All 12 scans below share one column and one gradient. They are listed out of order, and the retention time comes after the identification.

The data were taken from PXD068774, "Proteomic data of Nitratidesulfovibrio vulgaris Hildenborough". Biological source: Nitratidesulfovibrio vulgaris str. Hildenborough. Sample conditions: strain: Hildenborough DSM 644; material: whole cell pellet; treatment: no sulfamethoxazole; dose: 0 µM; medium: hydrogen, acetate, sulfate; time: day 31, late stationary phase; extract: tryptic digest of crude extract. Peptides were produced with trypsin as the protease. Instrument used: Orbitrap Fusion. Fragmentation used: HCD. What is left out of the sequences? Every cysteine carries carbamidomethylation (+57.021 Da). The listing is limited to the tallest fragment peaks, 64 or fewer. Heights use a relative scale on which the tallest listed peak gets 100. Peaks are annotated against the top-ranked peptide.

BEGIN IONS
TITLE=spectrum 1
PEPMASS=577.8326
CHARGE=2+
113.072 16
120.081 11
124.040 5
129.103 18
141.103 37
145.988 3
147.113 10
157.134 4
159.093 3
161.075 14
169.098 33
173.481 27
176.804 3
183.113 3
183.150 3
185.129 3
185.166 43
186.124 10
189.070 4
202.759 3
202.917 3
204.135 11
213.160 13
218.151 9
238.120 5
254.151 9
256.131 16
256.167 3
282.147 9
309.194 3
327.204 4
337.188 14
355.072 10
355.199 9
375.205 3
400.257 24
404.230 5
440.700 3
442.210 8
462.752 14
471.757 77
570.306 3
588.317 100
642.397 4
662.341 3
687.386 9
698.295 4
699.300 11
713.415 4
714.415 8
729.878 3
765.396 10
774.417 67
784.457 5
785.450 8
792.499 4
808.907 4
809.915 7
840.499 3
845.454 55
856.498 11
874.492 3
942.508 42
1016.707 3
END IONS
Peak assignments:
  147.113 y1
  218.151 y2
  404.230 y3
  588.317 y5
  687.386 y6
  774.417 y7
  845.454 y8
  942.508 y9
  471.757 y9++
  213.160 b2
  129.103 y1-H2O
  570.306 y5-H2O
  462.752 y9-H2O++
  185.166 a2
  141.103 int PA-CO
  169.098 int PA
  238.120 int PAS-H2O
  256.131 int PAS
  355.199 int VPAS
  442.210 int PSWA
  159.093 imm(W)
Proposed sequence: LVPASVPSWAK
Est. probability: 0.99
Eluted at 57.9 min

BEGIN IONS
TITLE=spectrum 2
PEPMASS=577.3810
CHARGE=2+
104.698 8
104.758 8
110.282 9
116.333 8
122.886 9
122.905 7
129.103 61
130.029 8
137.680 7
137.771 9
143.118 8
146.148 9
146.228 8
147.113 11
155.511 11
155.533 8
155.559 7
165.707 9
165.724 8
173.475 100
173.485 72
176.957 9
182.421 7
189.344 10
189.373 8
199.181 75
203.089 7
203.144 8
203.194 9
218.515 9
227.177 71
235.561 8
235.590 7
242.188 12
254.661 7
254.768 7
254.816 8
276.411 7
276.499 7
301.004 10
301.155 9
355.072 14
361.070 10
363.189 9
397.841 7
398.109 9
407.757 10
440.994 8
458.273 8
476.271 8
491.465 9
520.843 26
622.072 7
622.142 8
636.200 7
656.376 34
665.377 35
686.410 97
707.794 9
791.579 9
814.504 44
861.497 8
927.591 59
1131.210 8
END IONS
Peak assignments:
  147.113 y1
  363.189 y3
  476.271 y4
  686.410 y6
  814.504 y7
  407.757 y7++
  927.591 y8
  520.843 y9++
  227.177 b2
  791.579 b7
  129.103 y1-H2O
  199.181 a2
Proposed sequence: ILIKPLISEK
Est. probability: 0.99
Eluted at 88.2 min

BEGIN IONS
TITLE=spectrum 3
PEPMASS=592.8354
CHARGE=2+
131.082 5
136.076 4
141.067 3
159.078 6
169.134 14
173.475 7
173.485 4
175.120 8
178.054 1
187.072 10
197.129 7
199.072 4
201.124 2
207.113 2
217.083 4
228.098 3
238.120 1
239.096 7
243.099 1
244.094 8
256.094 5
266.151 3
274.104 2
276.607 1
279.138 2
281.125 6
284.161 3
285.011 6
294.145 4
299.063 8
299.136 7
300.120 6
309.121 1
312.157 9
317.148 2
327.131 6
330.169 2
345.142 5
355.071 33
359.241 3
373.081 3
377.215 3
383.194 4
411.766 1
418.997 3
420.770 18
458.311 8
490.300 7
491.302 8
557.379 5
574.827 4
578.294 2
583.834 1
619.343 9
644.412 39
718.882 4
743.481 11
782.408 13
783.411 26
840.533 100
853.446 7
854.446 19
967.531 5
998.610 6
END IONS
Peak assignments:
  175.120 y1
  359.241 y3
  458.311 y4
  557.379 y5
  644.412 y6
  743.481 y7
  840.533 y8
  420.770 y8++
  998.610 y10
  187.072 b2
  244.094 b3
  345.142 b4
  411.766 y8-H2O++
  327.131 b4-H2O
  159.078 a2
  317.148 a4
  583.834 p-H2O++
  169.134 int PV-CO
  197.129 int PV
  256.094 int DGT-H2O
  266.151 int PVS-H2O
  274.104 int DGT
  284.161 int PVS
Proposed sequence: ADGTPVSVVALR
Est. probability: 0.99
Another precursor seems to contribute: ESLAYELTTR [z=2] - b2 217.083, b3 330.169, y3 377.215, y4 490.300, y5 619.343, y6 782.408, y7 853.446
Eluted at 50.6 min

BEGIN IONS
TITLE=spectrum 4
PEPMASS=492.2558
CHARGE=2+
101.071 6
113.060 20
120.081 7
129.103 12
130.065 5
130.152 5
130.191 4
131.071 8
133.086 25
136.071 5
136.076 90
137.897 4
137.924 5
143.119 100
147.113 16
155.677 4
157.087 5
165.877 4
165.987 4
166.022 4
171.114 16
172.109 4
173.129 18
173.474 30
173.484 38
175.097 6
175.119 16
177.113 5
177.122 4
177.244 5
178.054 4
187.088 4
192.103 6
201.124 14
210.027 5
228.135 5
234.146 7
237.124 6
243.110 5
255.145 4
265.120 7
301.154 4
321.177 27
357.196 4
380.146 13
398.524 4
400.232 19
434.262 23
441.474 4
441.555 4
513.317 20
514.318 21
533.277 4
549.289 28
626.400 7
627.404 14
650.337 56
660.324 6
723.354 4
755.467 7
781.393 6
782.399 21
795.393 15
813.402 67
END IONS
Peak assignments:
  147.113 y1
  234.146 y2
  321.177 y3
  434.262 y4
  549.289 y5
  650.337 y6
  813.402 y7
  171.114 b2
  129.103 y1-H2O
  795.393 y7-H2O
  143.119 a2
  173.129 int IS-CO
  201.124 int IS
  237.124 int YT-CO
  265.120 int YT
  380.146 int YTD
  136.076 imm(Y)
Proposed sequence: GLYTDISSK
Est. probability: 0.99
Eluted at 39.6 min

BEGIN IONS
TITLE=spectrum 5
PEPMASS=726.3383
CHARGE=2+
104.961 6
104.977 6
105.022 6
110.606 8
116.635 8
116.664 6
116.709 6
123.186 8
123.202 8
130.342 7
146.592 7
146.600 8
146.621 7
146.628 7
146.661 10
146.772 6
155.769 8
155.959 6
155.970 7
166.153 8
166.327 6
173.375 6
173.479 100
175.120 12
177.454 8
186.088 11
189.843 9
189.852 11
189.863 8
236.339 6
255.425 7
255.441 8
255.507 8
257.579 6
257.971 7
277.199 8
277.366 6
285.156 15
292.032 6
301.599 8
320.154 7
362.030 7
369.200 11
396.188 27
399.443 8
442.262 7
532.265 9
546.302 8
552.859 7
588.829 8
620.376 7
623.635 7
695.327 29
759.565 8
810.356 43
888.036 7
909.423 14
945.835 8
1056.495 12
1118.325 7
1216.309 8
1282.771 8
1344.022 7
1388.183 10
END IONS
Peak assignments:
  175.120 y1
  369.200 y3
  532.265 y4
  695.327 y5
  810.356 y6
  909.423 y7
  1056.495 y8
  396.188 b4
  285.156 int VGQ
Proposed sequence: [Gln->pyro-Glu]-QVGQFVDYYGHR
Est. probability: 0.99
Eluted at 75.9 min

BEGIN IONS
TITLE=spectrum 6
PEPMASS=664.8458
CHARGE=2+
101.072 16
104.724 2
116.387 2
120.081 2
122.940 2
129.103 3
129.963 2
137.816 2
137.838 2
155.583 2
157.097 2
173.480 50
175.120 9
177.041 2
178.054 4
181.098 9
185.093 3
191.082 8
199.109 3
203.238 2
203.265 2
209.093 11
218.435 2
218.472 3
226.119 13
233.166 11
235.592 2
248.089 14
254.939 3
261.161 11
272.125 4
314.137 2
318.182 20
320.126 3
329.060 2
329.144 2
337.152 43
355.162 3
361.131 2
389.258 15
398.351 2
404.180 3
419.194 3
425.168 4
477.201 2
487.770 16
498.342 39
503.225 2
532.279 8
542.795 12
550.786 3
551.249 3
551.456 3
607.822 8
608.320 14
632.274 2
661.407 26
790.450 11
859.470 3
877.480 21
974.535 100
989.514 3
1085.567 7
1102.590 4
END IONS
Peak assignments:
  175.120 y1
  498.342 y4
  661.407 y5
  790.450 y6
  877.480 y7
  974.535 y8
  487.770 y8++
  1102.590 y9
  355.162 b3
  859.470 y7-H2O
  1085.567 y9-NH3
  542.795 y9-H2O++
  209.093 b2-H2O
  337.152 b3-H2O
  199.109 a2
  157.097 int PS-CO
  185.093 int PS
  226.119 int PQ
  314.137 int PSE
  477.201 int PSEY
  101.072 imm(Q)
Proposed sequence: EPQPSEYPLIR
Est. probability: 0.99
Eluted at 47.4 min

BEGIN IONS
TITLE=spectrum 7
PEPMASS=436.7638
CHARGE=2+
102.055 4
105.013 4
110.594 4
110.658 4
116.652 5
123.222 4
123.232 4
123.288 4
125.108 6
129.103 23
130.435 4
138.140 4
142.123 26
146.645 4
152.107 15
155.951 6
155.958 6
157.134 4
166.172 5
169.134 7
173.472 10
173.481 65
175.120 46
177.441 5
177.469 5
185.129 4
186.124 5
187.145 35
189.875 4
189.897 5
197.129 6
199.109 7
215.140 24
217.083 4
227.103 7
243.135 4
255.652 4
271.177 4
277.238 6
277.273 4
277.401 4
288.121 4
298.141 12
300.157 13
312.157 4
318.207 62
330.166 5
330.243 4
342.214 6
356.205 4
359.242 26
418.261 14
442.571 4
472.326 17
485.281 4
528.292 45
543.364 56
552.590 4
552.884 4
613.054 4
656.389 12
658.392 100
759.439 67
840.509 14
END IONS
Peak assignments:
  175.120 y1
  359.242 y3
  472.326 y4
  543.364 y5
  658.392 y6
  759.439 y7
  215.140 b2
  330.166 b3
  271.177 y2-NH3
  342.214 y3-NH3
  197.129 b2-H2O
  312.157 b3-H2O
  187.145 a2
  157.134 int AL-CO
  185.129 int AL
  217.083 int TD
  288.121 int TDA
  300.157 int DAL
Proposed sequence: LTDALALR
Est. probability: 0.99
Eluted at 39.9 min

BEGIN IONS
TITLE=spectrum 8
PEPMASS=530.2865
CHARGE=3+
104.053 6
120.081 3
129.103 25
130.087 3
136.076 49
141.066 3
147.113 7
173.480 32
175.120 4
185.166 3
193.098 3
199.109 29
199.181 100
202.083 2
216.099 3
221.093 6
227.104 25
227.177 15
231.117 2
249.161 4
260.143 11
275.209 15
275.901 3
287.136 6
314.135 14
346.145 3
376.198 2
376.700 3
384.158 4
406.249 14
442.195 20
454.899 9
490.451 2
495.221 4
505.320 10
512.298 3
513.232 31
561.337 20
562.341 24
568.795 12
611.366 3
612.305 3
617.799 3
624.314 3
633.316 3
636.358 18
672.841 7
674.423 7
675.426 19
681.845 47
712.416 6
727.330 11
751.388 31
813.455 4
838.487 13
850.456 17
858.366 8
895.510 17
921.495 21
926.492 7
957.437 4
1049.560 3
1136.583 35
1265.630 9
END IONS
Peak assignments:
  147.113 y1
  275.209 y2
  406.249 y3
  505.320 y4
  636.358 y5
  751.388 y6
  376.198 y6++
  850.456 y7
  921.495 y8
  1049.560 y9
  1136.583 y10
  568.795 y10++
  1265.630 y11
  633.316 y11++
  681.845 y12++
  454.899 y12+++
  227.177 b2
  129.103 y1-H2O
  130.087 y1-NH3
  624.314 y11-H2O++
  672.841 y12-H2O++
  199.181 a2
  199.109 int PE-CO
  216.099 int SQ
  227.104 int PE
  231.117 int MV
  260.143 int MK
  287.136 int SQA
  314.135 int PES
  346.145 int VDM
  442.195 int PESQ
  513.232 int PESQA
  612.305 int PESQAV
  104.053 imm(M)
Proposed sequence: LIPESQAVDMVMKK
Est. probability: 0.99
Eluted at 71.4 min

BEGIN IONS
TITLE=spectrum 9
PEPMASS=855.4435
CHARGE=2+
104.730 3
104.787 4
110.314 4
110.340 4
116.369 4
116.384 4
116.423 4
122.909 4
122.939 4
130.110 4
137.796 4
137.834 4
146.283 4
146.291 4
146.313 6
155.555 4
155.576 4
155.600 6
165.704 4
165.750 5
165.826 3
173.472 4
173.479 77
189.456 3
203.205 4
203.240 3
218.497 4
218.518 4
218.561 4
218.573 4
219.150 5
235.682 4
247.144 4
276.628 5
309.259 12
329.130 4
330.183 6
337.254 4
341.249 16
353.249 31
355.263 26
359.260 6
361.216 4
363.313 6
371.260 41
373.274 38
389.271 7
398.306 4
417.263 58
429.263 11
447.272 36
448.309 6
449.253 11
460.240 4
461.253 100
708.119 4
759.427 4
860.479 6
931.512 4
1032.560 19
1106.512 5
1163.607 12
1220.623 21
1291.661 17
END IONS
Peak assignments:
  759.427 y7
  860.479 y8
  931.512 y9
  1032.560 y10
  1163.607 y11
  1220.623 y12
  1291.661 y13
  247.144 b2
  330.183 b3-H2O
  219.150 a2
Proposed sequence: VFTAAGMTATAEGEILK
Est. probability: 0.99
Eluted at 133.2 min

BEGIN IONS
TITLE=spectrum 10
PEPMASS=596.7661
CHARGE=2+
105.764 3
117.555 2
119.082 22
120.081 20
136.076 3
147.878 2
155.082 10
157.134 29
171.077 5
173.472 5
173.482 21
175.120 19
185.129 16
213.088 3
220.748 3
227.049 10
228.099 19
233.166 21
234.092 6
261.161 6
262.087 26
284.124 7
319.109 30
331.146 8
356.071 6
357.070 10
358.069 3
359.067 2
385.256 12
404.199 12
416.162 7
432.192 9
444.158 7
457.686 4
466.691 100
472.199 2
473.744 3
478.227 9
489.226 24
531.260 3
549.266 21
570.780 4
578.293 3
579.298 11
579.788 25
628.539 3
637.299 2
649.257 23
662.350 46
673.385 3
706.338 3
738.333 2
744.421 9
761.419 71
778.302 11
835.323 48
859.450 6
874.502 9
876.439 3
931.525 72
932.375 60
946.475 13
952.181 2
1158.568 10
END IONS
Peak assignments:
  175.120 y1
  489.226 y4
  649.257 y5
  778.302 y6
  835.323 y7
  932.375 y8
  466.691 y8++
  261.161 b2
  472.199 y4-NH3
  457.686 y8-H2O++
  233.166 a2
  284.124 int PGE
  444.158 int PGEC
  120.081 imm(F)
Proposed sequence: FLPGECPCGR
Est. probability: 0.99
Another precursor seems to contribute: TCGIVLATSDR [z=2] - b2 262.087, b3 319.109, b4 432.192, y4 478.227, b5 531.260, y5 549.266, y6 662.350, y7 761.419, y8 874.502, y9 931.525
Eluted at 38.1 min

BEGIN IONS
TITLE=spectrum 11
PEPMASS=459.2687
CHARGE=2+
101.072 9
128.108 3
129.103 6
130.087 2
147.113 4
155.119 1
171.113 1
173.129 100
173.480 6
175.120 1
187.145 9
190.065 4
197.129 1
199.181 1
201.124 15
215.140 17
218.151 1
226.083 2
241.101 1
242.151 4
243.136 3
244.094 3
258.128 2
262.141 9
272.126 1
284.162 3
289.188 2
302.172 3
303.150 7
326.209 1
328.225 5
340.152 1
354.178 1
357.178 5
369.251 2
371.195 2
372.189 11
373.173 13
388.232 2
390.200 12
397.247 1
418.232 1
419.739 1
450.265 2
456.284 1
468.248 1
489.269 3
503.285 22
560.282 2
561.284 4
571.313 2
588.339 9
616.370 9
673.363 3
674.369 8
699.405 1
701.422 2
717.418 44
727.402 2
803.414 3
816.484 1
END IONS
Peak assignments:
  147.113 y1
  262.141 y2
  390.200 y3
  503.285 y4
  616.370 y5
  717.418 y6
  816.484 y7
  201.124 b2
  302.172 b3
  129.103 y1-H2O
  130.087 y1-NH3
  372.189 y3-H2O
  373.173 y3-NH3
  699.405 y6-H2O
  284.162 b3-H2O
  397.247 b4-H2O
  173.129 a2
  450.265 p-H2O++
  187.145 int TL-CO
  197.129 int TL-H2O
  215.140 int TL
  242.151 int IQ
  244.094 int QD
  328.225 int TLI
  357.178 int IQD
  456.284 int TLIQ
  101.072 imm(Q)
Proposed sequence: TVTLIQDK
Est. probability: 0.99
Eluted at 26.4 min

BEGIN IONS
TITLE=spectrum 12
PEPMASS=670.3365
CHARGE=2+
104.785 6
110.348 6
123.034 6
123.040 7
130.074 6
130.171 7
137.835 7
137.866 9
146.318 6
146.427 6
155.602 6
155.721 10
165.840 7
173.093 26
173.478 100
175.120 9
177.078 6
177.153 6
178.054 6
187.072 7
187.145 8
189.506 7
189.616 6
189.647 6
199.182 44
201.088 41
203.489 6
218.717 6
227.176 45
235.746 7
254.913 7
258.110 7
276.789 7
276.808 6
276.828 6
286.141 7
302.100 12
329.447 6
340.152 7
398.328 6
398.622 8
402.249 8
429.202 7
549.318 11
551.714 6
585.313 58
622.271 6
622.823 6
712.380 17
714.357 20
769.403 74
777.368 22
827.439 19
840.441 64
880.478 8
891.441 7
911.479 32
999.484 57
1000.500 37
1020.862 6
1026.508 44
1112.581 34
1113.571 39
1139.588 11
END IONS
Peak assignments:
  175.120 y1
  549.318 y5
  712.380 y6
  769.403 y7
  840.441 y8
  911.479 y9
  1026.508 y10
  1139.588 y11
  201.088 b2
  429.202 b4
  173.093 a2
  258.110 int DAA
Proposed sequence: AELDAAGYAFGVR
Est. probability: 0.99
Another precursor seems to contribute: ILLGDLEPQQGR [z=2] - b2 227.176, y5 585.313, y6 714.357, y7 827.439, y9 999.484, y10 1112.581
Eluted at 63.6 min